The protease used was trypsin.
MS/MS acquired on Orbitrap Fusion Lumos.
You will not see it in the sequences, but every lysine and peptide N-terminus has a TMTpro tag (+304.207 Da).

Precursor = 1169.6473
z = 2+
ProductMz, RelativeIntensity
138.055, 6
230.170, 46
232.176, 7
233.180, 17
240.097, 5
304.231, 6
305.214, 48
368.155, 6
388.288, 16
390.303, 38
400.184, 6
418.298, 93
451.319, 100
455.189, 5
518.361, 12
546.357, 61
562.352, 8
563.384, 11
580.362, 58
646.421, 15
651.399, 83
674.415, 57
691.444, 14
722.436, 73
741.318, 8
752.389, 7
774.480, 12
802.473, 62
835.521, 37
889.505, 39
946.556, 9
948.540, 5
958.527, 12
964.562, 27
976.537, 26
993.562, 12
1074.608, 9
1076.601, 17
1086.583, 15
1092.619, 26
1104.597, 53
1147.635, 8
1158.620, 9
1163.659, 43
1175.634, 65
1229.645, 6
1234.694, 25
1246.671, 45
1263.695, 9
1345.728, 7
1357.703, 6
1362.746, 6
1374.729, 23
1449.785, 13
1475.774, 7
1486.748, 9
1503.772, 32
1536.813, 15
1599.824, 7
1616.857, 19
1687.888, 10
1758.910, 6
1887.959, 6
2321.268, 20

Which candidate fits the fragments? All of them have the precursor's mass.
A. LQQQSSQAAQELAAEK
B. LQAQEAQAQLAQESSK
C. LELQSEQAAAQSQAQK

A: LQQQSSQAAQELAAEK. Matched ions (b and y): 26 for A, 4 for B and 5 for C.

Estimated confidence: 99%
Assignments: 451.32 y1 +K, 580.36 y2 +E, 651.40 y3 +A, 722.44 y4 +A, 835.52 y5 +L, 964.56 y6 +E, 1092.62 y7 +Q, 1163.66 y8 +A, 1234.69 y9 +A, 1362.75 y10 +Q, 1449.79 y11 +S, 1536.81 y12 +S, 418.30 b1 +L, 546.36 b2 +Q, 674.42 b3 +Q, 802.47 b4 +Q, 889.51 b5 +S, 976.54 b6 +S, 1104.60 b7 +Q, 1175.63 b8 +A, 1246.67 b9 +A, 1374.73 b10 +Q, 1503.77 b11 +E, 1616.86 b12 +L, 1687.89 b13 +A, 1887.96 b15 +AE, 562.35 y2-H2O, 946.56 y6-H2O, 1074.61 y7-H2O, 1345.73 y10-NH3, 958.53 b6-H2O, 1086.58 b7-H2O, 1229.65 b9-NH3, 1357.70 b10-NH3, 1486.75 b11-NH3, 1599.82 b12-NH3, 390.30 a1, 518.36 a2, 646.42 a3, 774.48 a4, 948.54 a6, 1076.60 a7, 1147.64 a8, 1475.77 a11, 400.18 internal-AAQE, 305.21 whole tag